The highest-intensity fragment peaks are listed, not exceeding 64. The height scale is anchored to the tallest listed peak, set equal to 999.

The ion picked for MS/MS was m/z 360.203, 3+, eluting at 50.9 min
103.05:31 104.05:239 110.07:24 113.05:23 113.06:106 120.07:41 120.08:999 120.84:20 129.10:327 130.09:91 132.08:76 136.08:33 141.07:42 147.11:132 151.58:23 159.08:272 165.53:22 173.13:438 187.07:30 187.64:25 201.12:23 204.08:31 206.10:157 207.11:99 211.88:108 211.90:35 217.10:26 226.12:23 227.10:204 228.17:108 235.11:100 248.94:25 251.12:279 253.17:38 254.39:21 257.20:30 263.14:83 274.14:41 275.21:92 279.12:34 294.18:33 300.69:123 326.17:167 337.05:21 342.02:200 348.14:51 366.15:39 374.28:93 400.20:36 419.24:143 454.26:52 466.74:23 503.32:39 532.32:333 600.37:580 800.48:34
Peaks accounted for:
- y1, 147.11
- y2, 275.21
- y3, 374.28
- y3 2+, 187.64
- y4, 503.32
- y5, 600.37
- y5 2+, 300.69
- y7, 800.48
- b2, 279.12
- b3, 366.15
- y1-H2O, 129.10
- y1-NH3, 130.09
- y2-H2O, 257.20
- b3-H2O, 348.14
- a2, 251.12
- int(SI-CO), 173.13
- int(SI), 201.12
- int(FS-CO), 207.11
- int(FS-H2O), 217.10
- int(PE), 227.10
- int(VK), 228.17
- int(FS), 235.11
- int(PEV), 326.17
- int(PEVK), 454.26
- immonium M, 104.05
- immonium F, 120.08
Candidates, best first:
1) MFSIPEVKK [0.99]
Formula: C50H83N11O13S
Share of listed intensity explained: 68%
Cleavages seen: 7 of 8
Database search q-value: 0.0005
Protein: Transcriptional regulator, sigma-54-dependent (prdR, Q17ZY8)
Position in protein: 1-9
Taxon: Clostridioides difficile
Measured neutral mass: 1077.587 Da
Order not fixed by the main ion series: M1-F2

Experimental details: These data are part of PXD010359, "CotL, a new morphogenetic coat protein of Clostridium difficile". Species: Clostridioides difficile 630. The sample: strain: 630; material: spores; extract: total spore proteins, urea 8 M. The peptides result from digestion with trypsin. Fragment spectra were generated by HCD and measured on Q Exactive HF.